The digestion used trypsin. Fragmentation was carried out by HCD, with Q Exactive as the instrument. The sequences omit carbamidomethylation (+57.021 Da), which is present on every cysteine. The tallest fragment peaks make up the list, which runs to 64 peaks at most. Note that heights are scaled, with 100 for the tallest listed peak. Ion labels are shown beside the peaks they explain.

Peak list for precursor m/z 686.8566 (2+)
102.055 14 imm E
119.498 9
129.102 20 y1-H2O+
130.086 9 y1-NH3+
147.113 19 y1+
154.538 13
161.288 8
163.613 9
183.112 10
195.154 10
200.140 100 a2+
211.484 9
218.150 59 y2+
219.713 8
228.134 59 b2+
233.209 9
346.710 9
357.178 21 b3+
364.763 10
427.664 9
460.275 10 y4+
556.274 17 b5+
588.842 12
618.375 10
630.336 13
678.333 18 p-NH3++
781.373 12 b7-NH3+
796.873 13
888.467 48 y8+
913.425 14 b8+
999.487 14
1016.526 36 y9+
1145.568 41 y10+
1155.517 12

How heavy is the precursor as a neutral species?
The neutral mass is 1371.699 Da, from (m/z − 1.00728) × 2.

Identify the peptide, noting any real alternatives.
1) NLEQANKDLEAK | secure, 99%